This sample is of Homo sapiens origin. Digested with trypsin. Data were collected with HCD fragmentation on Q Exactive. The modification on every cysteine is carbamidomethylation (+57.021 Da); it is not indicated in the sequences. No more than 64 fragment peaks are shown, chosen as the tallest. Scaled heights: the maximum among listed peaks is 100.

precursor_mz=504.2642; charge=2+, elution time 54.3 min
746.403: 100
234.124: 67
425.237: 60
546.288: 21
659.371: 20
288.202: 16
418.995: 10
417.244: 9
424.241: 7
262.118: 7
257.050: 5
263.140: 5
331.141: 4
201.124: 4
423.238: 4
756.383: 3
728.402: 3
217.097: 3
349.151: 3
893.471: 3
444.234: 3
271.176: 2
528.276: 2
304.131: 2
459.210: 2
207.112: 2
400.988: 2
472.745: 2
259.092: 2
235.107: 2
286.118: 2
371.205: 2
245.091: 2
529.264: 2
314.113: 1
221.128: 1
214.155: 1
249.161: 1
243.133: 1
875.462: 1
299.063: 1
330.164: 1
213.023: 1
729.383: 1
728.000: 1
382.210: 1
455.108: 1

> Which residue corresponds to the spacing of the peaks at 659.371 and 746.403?
Spacing 87.032 -> serine (S), residue mass 87.032.

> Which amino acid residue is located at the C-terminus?
Asparagine, symbol N.

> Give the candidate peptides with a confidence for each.
NFSLLNVSN
Reliability: 0.99

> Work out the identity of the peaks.
y(5) (546.288); y(6) (659.371); y(7) (746.403); y(8) (893.471); b(2) (262.118); b(3) (349.151); b(8) (875.462); y(5)-H2O (528.276); y(5)-NH3 (529.264); y(7)-NH3 (729.383); b(2)-NH3 (245.091); b(3)-H2O (331.141); a(2) (234.124); internal SL (201.124); internal FS-CO (207.112); internal FS-H2O (217.097); internal FS (235.107)

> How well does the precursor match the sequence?
Taking 504.2615 as the calculated m/z, the error equals +5.4 ppm.